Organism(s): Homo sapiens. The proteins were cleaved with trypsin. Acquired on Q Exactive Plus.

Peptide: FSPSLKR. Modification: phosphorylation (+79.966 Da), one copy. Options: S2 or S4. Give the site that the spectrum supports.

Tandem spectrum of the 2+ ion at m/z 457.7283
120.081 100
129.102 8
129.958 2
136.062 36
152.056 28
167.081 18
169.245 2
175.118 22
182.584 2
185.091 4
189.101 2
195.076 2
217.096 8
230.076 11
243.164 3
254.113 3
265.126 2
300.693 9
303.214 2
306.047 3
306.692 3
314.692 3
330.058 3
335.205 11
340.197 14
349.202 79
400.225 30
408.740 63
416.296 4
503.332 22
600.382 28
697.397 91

The modification is placed on S2, which gives FS(+79.97)PSLKR. The ion evidence from y5^2 at 300.693, y4 at 503.332 and y5 at 600.382 matches a modified S2 and not a modification on S4.

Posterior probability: 0.99
Matched peaks:
Imm-F	120.08
int(PS-H2O)	167.08
y1	175.12
int(PS)	185.09
b2-H3PO4	217.10
y4-H2O^2	243.16
y5^2	300.69
y2	303.21
y6-H3PO4^2	335.21
p-H3PO4^2	408.74
y3	416.30
y4	503.33
y5	600.38